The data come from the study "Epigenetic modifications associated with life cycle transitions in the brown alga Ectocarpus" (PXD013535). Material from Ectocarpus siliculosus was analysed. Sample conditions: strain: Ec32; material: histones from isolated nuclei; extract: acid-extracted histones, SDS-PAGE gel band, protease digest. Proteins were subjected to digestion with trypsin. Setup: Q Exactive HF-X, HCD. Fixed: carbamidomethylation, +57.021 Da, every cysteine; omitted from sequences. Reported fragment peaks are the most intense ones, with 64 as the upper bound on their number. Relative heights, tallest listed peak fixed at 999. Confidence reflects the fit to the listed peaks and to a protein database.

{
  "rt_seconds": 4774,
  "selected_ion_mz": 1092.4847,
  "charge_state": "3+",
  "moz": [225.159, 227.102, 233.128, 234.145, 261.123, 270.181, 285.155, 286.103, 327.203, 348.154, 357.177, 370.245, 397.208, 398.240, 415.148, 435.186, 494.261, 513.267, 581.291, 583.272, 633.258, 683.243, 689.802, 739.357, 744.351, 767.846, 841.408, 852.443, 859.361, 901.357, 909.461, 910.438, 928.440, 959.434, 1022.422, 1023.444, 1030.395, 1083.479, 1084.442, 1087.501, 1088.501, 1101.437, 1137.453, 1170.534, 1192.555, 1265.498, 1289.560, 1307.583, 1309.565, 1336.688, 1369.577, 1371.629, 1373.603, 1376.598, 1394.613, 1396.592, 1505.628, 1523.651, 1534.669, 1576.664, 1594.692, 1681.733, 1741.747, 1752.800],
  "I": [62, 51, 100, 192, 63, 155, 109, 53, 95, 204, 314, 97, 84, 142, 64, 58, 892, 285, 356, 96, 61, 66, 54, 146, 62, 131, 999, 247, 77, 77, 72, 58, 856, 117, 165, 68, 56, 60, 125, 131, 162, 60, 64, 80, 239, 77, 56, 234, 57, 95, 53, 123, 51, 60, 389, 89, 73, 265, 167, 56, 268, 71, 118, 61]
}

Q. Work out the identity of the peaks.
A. 841.408 (y7); 494.261 (y4); 928.440 (y8); 1394.613 (y12); 581.291 (y5); 357.177 (int. IGAD); 513.267 (b6); 1594.692 (y14); 1523.651 (y13); 852.443 (b9); 1192.555 (y10); 1307.583 (y11); 348.154 (int. FAE); 234.145 (y2); 1534.669 (b16); 270.181 (b3); 739.357 (b8); 398.240 (b5); 1371.629 (b15); 1741.747 (y15); 285.155 (int. LGGG); 233.128 (int. PY-CO); 370.245 (a5); 327.203 (b4); 397.208 (y3); 1170.534 (b13); 1505.628 (y13-H2O); 909.461 (b10); 1681.733 (b17); 261.123 (int. PY); 744.351 (y6); 1752.800 (b18); 1376.598 (y12-H2O); 435.186 (int. FAES); 910.438 (y8-H2O); 1576.664 (y14-H2O); 1289.560 (y11-H2O); 227.102 (int. PE); 1373.603 (y25-NH3++)

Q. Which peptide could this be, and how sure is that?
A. GVIGADPELGGGM(ox)SNYFAESDTYSPYSPYSK 0.99

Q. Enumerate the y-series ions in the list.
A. y2, y3, y4, y5, y6, y7, y8, y10, y11, y12, y13, y14 and y15.

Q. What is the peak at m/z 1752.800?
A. m/z 1752.800 is b18: the first 18 residues (GVIGADPELGGGMSNYFA), charge 1+.

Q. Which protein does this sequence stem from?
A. Extrinsic protein in photosystem II (Esi_0099_0089, D8LUC2), residues 70 to 100.

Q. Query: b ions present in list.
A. b3, b4, b5, b6, b8, b9, b10, b13, b15, b16, b17 and b18.